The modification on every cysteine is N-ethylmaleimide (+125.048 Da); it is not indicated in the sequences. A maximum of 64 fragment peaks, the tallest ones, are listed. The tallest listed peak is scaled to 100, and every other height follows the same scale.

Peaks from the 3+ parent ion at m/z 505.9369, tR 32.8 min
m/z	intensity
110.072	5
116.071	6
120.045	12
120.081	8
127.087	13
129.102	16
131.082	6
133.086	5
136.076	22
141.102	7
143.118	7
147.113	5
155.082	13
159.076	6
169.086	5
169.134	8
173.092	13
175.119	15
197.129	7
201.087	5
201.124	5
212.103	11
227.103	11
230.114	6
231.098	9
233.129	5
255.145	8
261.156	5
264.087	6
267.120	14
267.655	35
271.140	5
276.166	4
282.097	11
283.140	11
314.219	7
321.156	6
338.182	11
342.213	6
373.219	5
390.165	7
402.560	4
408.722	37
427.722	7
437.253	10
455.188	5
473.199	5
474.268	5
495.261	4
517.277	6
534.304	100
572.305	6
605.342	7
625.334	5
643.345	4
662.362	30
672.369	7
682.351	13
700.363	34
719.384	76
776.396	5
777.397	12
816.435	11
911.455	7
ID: K(+114.04)VTEAGPGGAPVYR (prob. 99%)
Mods: a diglycine remnant of ubiquitin on K1
Chemical formula: C66H106N20O21
Error: +3.1 ppm
Matched intensity: 72%
Backbone bonds with an ion: 11 of 13
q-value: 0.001
Species: Caenorhabditis elegans
Specificity: one end was not made by the enzyme
Fragment matches:
  127.087 internal GP-CO
  136.076 immonium Y
  155.082 internal GP
  169.134 internal PV-CO
  173.092 internal EA-CO
  175.119 y(1)
  197.129 internal PV
  201.087 internal EA
  201.124 internal VT
  212.103 internal GPG
  231.098 internal TE
  267.655 y(4) 2+
  283.140 internal AGPG
  314.219 a(2)
  321.156 y(2)-NH3
  338.182 y(2)
  342.213 b(2)
  408.722 y(8) 2+
  427.722 b(8) 2+
  437.253 y(3)
  517.277 y(4)-NH3
  534.304 y(4)
  572.305 b(4)
  605.342 y(5)
  625.334 b(5)-H2O
  643.345 b(5)
  662.362 y(6)
  672.369 a(6)
  682.351 b(6)-H2O
  700.363 b(6)
  719.384 y(7)
  816.435 y(8)
  911.455 b(9)

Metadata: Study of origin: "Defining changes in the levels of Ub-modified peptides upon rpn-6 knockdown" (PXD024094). Derived from Caenorhabditis elegans. Sample conditions: material: whole worms; genotype: wild type; time: day 5 of adulthood; extract: diGly (K-ε-GG) peptide enrichment; treatment: rpn-6 RNAi. The sample was digested using trypsin. Recorded with HCD fragmentation (instrument: Q Exactive HF).